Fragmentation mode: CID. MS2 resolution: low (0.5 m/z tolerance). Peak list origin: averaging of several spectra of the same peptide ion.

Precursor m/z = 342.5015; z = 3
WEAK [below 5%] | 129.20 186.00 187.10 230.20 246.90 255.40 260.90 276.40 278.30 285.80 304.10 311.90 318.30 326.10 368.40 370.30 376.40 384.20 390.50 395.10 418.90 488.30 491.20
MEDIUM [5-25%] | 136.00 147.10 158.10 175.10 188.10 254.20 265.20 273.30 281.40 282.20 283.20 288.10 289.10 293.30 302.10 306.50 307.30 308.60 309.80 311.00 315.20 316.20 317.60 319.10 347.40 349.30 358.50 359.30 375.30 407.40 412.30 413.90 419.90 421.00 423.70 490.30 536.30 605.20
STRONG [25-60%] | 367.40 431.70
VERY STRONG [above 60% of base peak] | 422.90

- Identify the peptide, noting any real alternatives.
  1. YEKDDSIR - secure

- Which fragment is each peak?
  136.00 is imm Y, 147.10 is b2^2, 175.10 is y1, 265.20 is a2, 288.10 is y2, 293.30 is b2, 317.60 is b5-NH3^2 or b5-H2O^2, 367.40 is y6^2, 375.30 is y3, 376.40 is y3 13C, 422.90 is y7-H2O^2, 431.70 is y7^2, 490.30 is y4, 536.30 is b4, 605.20 is y5

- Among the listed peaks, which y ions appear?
  y1, y2, y3, y4, y5, y6 and y7.